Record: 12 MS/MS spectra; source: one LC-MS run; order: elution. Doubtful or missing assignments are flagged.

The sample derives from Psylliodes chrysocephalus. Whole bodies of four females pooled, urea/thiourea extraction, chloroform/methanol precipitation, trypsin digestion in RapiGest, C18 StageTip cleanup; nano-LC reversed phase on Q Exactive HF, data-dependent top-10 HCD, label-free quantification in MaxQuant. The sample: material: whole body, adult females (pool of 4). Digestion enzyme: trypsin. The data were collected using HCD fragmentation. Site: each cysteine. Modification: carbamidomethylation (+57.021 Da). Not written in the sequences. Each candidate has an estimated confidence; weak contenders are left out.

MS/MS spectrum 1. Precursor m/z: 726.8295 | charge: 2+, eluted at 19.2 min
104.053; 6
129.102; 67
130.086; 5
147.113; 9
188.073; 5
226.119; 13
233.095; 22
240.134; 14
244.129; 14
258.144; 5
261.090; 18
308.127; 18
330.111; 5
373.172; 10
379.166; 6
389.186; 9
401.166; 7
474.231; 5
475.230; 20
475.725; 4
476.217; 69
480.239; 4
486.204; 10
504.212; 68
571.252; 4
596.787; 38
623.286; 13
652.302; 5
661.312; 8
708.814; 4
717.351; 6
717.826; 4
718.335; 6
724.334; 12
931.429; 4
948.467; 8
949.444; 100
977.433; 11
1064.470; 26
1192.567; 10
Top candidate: not identified
Observed mass: 1451.644 Da

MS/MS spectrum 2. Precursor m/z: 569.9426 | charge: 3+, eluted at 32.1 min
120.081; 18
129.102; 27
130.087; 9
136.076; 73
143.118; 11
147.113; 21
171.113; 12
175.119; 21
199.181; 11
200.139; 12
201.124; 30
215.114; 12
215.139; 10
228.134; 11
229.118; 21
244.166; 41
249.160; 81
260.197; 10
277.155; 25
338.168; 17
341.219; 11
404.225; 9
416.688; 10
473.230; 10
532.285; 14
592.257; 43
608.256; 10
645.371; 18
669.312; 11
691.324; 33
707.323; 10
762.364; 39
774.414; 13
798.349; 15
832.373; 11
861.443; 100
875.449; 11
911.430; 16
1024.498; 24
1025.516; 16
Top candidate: CM(+15.99)KPAVELAVGCMPK selected as M+1
Estimated probability: 0.90
Mods: oxidation on M2
Chemical formula: C71H123N19O21S4
Calculated mass: 1705.8024 Da
Share of listed intensity explained: 31%
Species: Psylliodes chrysocephalus
Observed mass: 1706.806 Da (M+1 peak)
Residues the ladder does not order: C1-E7, G11-M13
Fragment annotation:
| m/z | ion |
|---|---|
| 147.113 | y1 |
| 244.166 | y2 |
| 592.257 | y5 |
| 691.324 | y6 |
| 762.364 | y7 |
| 875.449 | y8 |
| 832.373 | b7 |
| 416.688 | b7++ |
| 473.230 | b8++ |
| 129.102 | y1-H2O |
| 130.087 | y1-NH3 |
| 228.134 | AVG internal |
| 341.219 | LAVG internal |

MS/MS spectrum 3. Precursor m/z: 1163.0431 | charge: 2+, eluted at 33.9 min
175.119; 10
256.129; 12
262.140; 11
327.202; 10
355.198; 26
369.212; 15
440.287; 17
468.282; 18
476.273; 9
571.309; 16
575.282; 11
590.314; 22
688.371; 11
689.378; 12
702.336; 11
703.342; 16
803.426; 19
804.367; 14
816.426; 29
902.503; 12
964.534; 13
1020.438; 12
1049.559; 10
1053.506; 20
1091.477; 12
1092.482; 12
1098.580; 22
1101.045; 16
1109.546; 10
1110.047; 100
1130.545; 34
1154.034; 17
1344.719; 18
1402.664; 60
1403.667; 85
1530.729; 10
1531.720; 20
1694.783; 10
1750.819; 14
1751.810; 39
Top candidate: KVEVDETNNM(+15.99)MDVNVNTLDK selected as M+1
Estimated probability: 0.45
Lower-ranked matches: KVEVDETNNMM(+15.99)DVNVNTLDK selected as M+1, 0.40
Species: Psylliodes chrysocephalus
Observed mass: 2324.072 Da (M+1 peak)
Fragment annotation (top candidate):
| m/z | ion |
|---|---|
| 262.140 | y2 |
| 476.273 | y4 |
| 590.314 | y5 |
| 689.378 | y6 |
| 803.426 | y7 |
| 902.503 | y8 |
| 571.309 | b5 |
| 1130.545 | y10-H2O |
| 1154.034 | p-NH3++ |

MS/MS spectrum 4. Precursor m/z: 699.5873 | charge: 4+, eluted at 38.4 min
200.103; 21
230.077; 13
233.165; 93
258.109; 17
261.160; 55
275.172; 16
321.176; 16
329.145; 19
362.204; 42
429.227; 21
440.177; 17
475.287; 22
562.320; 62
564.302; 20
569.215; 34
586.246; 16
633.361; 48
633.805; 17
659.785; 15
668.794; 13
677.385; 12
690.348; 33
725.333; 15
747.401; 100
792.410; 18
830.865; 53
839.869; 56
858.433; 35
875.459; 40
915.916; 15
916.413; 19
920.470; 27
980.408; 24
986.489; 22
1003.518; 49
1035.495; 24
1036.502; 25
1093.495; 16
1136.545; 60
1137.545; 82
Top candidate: QAEQELGDAHEQLNDLGAQNASLSGAK selected as M+1
Estimated probability: 0.98
Mods: none
Chemical formula: C114H184N36O46
Calculated mass: 2793.3165 Da
Share of listed intensity explained: 60%
Species: Psylliodes chrysocephalus
Observed mass: 2794.320 Da (M+1 peak)
Residues the ladder does not order: Q1-A2, Q4-E5, L6-H10, E11-Q12, N14-D15, G17-A18, G25-K27
Fragment annotation:
| m/z | ion |
|---|---|
| 275.172 | y3 |
| 362.204 | y4 |
| 475.287 | y5 |
| 562.320 | y6 |
| 633.361 | y7 |
| 747.401 | y8 |
| 875.459 | y9 |
| 1003.518 | y11 |
| 858.433 | y17++ |
| 200.103 | b2 |
| 329.145 | b3 |
| 586.246 | b5 |
| 668.794 | b12++ |
| 725.333 | b13++ |
| 839.869 | b15++ |
| 429.227 | y9-H2O++ |
| 986.489 | y11-NH3 |
| 440.177 | b4-NH3 |
| 569.215 | b5-NH3 |
| 659.785 | b12-H2O++ |
| 830.865 | b15-H2O++ |
| 915.916 | b17-H2O++ |
| 916.413 | b17-NH3++ |
| 230.077 | ND internal |
| 258.109 | EQ internal |

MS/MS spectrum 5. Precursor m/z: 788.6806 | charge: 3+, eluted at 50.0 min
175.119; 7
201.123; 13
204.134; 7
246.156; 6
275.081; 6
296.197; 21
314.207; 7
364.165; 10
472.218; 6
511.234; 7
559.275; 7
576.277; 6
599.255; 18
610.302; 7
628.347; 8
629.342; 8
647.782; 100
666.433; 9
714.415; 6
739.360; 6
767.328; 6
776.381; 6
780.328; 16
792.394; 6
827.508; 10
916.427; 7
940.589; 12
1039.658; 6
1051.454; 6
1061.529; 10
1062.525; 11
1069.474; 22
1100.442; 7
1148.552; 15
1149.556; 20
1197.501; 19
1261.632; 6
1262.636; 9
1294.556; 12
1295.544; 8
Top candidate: YGGPPPGWEGAPPGSGCEVFCGK selected as M+1
Estimated probability: 0.90
Mods: only the fixed ones
Chemical formula: C105H147N27O32S2
Calculated mass: 2362.0147 Da
Share of listed intensity explained: 48%
Species: Psylliodes chrysocephalus
Observed mass: 2363.020 Da (M+1 peak)
Residues the ladder does not order: Y1-P5, P6-A11, G14-E18, G22-K23
Fragment annotation:
| m/z | ion |
|---|---|
| 204.134 | y2 |
| 364.165 | y3 |
| 511.234 | y4 |
| 610.302 | y5 |
| 1100.442 | y10 |
| 1197.501 | y11 |
| 599.255 | y11++ |
| 1294.556 | y12 |
| 647.782 | y12++ |
| 472.218 | b5 |
| 1069.474 | b11 |
| 767.328 | y15-H2O++ |
| 1051.454 | b11-H2O |

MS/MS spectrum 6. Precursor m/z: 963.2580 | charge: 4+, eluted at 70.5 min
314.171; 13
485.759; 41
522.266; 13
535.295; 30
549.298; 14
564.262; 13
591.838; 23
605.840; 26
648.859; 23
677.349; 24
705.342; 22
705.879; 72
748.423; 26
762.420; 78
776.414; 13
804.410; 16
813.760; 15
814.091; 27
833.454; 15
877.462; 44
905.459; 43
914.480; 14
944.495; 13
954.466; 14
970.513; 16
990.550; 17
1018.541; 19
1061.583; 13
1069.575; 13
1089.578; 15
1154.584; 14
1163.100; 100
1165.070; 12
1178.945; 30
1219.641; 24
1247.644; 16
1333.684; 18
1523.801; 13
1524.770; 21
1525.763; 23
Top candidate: no peptide assigned
Observed mass: 3849.003 Da

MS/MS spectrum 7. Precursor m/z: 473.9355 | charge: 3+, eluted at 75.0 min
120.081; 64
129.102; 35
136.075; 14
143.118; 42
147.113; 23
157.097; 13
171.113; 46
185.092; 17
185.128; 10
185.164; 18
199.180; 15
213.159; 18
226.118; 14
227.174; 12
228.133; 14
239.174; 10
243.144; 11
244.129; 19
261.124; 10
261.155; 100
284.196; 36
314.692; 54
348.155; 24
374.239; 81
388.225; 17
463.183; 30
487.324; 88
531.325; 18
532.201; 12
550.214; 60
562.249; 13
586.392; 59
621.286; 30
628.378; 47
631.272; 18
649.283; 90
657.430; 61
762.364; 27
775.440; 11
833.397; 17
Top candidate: SPYSDVLAVLINK selected as M+1
Estimated probability: 0.98
Mods: none
Chemical formula: C65H107N15O20
Calculated mass: 1417.7817 Da
Share of listed intensity explained: 82%
Species: Psylliodes chrysocephalus
Observed mass: 1418.785 Da (M+1 peak)
Residues the ladder does not order: S1-P2, S4-D5
Fragment annotation:
| m/z | ion |
|---|---|
| 147.113 | y1 |
| 261.155 | y2 |
| 374.239 | y3 |
| 487.324 | y4 |
| 586.392 | y5 |
| 657.430 | y6 |
| 185.092 | b2 |
| 348.155 | b3 |
| 550.214 | b5 |
| 649.283 | b6 |
| 762.364 | b7 |
| 833.397 | b8 |
| 129.102 | y1-H2O |
| 243.144 | y2-H2O |
| 244.129 | y2-NH3 |
| 532.201 | b5-H2O |
| 631.272 | b6-H2O |
| 157.097 | a2 |
| 621.286 | a6 |
| 143.118 | AV-CO internal |
| 171.113 | AV internal |
| 185.128 | LA internal |
| 185.164 | VL-CO internal |
| 199.180 | LI-CO internal |
| 213.159 | VL internal |
| 227.174 | LI internal |
| 228.133 | IN internal |
| 261.124 | PY internal |
| 284.196 | VLA internal |
| 463.183 | PYSD internal |
| 562.249 | PYSDV internal |
| 136.075 | immonium Y |

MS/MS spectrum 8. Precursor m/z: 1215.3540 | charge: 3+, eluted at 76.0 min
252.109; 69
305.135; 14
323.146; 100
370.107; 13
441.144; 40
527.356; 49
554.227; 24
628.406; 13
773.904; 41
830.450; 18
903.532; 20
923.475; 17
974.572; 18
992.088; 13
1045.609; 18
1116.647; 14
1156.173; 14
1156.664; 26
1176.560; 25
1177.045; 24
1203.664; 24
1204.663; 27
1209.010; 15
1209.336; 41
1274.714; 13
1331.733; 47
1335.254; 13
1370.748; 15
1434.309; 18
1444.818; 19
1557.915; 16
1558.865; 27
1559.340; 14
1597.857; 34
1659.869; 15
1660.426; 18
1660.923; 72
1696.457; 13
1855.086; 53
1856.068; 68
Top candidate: NHAPIKDFPAIVNEIKPSILIGASAAAGAFTPAVLK selected as M+2
Estimated probability: 0.99
Mods: none
Chemical formula: C169H273N43O46
Calculated mass: 3641.0345 Da
Share of listed intensity explained: 66%
Species: Psylliodes chrysocephalus
Observed mass: 3643.040 Da (M+2 peak)
Residues the ladder does not order: N1-H2, P4-F8, P9-I11, V12-E14, P17-I19, G28-A29, P32-K36
Fragment annotation:
| m/z | ion |
|---|---|
| 527.356 | y5 |
| 628.406 | y6 |
| 903.532 | y9 |
| 974.572 | y10 |
| 1045.609 | y11 |
| 1116.647 | y12 |
| 1203.664 | y13 |
| 1274.714 | y14 |
| 1331.733 | y15 |
| 1444.818 | y16 |
| 1557.915 | y17 |
| 1855.086 | y20 |
| 992.088 | y21++ |
| 252.109 | b2 |
| 323.146 | b3 |
| 923.475 | b8 |
| 1204.663 | b11 |
| 773.904 | b14++ |
| 1659.869 | b15 |
| 830.450 | b15++ |
| 1156.173 | b21++ |
| 1434.309 | b29++ |
| 305.135 | b3-H2O |
| 1597.857 | b32-H2O++ |
| 1209.010 | p-NH3+++ |
| 1209.336 | p-NH3+++ isotope |

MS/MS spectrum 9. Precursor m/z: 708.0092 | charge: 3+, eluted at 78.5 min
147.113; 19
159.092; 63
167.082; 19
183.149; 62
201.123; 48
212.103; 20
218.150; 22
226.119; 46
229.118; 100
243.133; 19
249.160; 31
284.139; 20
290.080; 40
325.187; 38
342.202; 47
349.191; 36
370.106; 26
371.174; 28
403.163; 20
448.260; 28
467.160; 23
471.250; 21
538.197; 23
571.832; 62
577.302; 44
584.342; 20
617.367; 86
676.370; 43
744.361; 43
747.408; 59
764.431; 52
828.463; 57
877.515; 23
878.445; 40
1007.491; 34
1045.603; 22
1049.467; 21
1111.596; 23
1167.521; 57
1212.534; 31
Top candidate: VEILECPICEMAVEVMAK selected as M+1
Estimated probability: 0.99
Mods: only the fixed ones
Chemical formula: C90H153N21O29S4
Calculated mass: 2120.0026 Da
Share of listed intensity explained: 48%
Species: Psylliodes chrysocephalus
Observed mass: 2121.006 Da (M+1 peak)
Residues the ladder does not order: V1-E2, L4-C6, P7-I8
Fragment annotation:
| m/z | ion |
|---|---|
| 147.113 | y1 |
| 218.150 | y2 |
| 349.191 | y3 |
| 448.260 | y4 |
| 577.302 | y5 |
| 676.370 | y6 |
| 747.408 | y7 |
| 878.445 | y8 |
| 1007.491 | y9 |
| 1167.521 | y10 |
| 229.118 | b2 |
| 342.202 | b3 |
| 744.361 | b6 |
| 201.123 | a2 |
| 243.133 | EI internal |
| 290.080 | EC internal |
| 371.174 | CPI internal |
| 403.163 | LEC internal |

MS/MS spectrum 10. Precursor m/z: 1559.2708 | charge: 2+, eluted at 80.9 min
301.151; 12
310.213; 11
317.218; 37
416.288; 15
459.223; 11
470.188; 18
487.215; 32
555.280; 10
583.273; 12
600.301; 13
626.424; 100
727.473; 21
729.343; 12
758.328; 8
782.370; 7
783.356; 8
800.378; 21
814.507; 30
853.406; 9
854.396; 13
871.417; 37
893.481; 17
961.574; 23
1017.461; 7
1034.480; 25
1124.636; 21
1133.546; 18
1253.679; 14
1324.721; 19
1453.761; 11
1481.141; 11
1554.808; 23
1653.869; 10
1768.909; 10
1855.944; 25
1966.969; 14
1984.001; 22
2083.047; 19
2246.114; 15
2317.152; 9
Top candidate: GESNVIEAAYVQSDVTEAEYFSTPLVLGK selected as M+1
Estimated probability: 0.99
Mods: none
Chemical formula: C139H214N32O49
Calculated mass: 3115.5237 Da
Share of listed intensity explained: 94%
Species: Psylliodes chrysocephalus
Observed mass: 3116.527 Da (M+1 peak)
Residues the ladder does not order: G1-V5, P24-L25, L27-K29
Fragment annotation:
| m/z | ion |
|---|---|
| 317.218 | y3 |
| 416.288 | y4 |
| 626.424 | y6 |
| 727.473 | y7 |
| 814.507 | y8 |
| 961.574 | y9 |
| 1124.636 | y10 |
| 1253.679 | y11 |
| 1324.721 | y12 |
| 1453.761 | y13 |
| 1554.808 | y14 |
| 1653.869 | y15 |
| 1768.909 | y16 |
| 1855.944 | y17 |
| 1984.001 | y18 |
| 2083.047 | y19 |
| 2246.114 | y20 |
| 2317.152 | y21 |
| 487.215 | b5 |
| 600.301 | b6 |
| 729.343 | b7 |
| 800.378 | b8 |
| 871.417 | b9 |
| 1034.480 | b10 |
| 1133.546 | b11 |
| 1966.969 | y18-NH3 |
| 470.188 | b5-NH3 |
| 583.273 | b6-NH3 |
| 782.370 | b8-H2O |
| 783.356 | b8-NH3 |
| 853.406 | b9-H2O |
| 854.396 | b9-NH3 |
| 1017.461 | b10-NH3 |
| 459.223 | a5 |
| 301.151 | SNV internal |
| 310.213 | PLV internal |

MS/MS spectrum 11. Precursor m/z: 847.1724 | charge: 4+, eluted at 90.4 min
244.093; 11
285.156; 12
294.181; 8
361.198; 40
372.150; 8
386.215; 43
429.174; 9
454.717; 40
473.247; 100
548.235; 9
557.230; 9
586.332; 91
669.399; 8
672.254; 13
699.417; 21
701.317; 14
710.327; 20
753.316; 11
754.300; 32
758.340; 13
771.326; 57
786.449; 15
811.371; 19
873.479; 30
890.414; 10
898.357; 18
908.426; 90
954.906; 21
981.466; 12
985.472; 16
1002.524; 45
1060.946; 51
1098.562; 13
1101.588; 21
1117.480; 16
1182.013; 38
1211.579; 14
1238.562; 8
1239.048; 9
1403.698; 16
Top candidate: NEQGQDVPLTEMEGINILGNMVESSILSPNR selected as M+1
Estimated probability: 0.85
Lower-ranked matches: something unlisted, 0.15
Mods: none
Chemical formula: C141H234N40O52S2
Calculated mass: 3383.6337 Da
Share of listed intensity explained: 55%
Species: Psylliodes chrysocephalus
Observed mass: 3384.660 Da (M+1 peak)
Residues the ladder does not order: N1-E2, P8-L9, T10-L18, G19-M21, P29-R31
Fragment annotation:
| m/z | ion |
|---|---|
| 386.215 | y3 |
| 473.247 | y4 |
| 586.332 | y5 |
| 699.417 | y6 |
| 786.449 | y7 |
| 873.479 | y8 |
| 1002.524 | y9 |
| 1101.588 | y10 |
| 1403.698 | y13 |
| 244.093 | b2 |
| 372.150 | b3 |
| 429.174 | b4 |
| 557.230 | b5 |
| 672.254 | b6 |
| 771.326 | b7 |
| 981.466 | b9 |
| 285.156 | y5-NH3++ |
| 753.316 | b7-H2O |
| 754.300 | b7-NH3 |
| 701.317 | PLTEME internal |

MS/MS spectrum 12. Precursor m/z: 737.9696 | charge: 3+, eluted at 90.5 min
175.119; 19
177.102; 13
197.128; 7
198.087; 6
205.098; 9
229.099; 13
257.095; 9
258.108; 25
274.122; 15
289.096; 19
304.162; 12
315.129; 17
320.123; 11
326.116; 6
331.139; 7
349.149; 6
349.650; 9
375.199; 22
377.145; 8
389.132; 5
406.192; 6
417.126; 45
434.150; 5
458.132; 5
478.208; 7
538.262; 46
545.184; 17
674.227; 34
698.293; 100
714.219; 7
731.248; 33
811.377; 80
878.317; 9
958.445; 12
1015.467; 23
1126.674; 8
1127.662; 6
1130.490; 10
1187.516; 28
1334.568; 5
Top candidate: CLCQ(-17.03)EGFFGDGFLCYAER
Estimated probability: 0.75
Lower-ranked matches: something unlisted, 0.25
Observed mass: 2210.887 Da
Fragment annotation:
| m/z | ion |
|---|---|
| 175.119 | y1 |
| 304.162 | y2 |
| 375.199 | y3 |
| 538.262 | y4 |
| 698.293 | y5 |
| 349.650 | y5++ |
| 811.377 | y6 |
| 406.192 | y6++ |
| 958.445 | y7 |
| 1015.467 | y8 |
| 1130.490 | y9 |
| 1187.516 | y10 |
| 274.122 | b2 |
| 434.150 | b3 |
| 545.184 | b4 |
| 674.227 | b5 |
| 731.248 | b6 |
| 878.317 | b7 |
| 714.219 | b6-NH3 |
| 177.102 | GF-CO internal |
| 205.098 | GF internal |
| 320.123 | FGD internal |
| 377.145 | FGDG internal |
| 458.132 | CQ(-17.03)EG internal |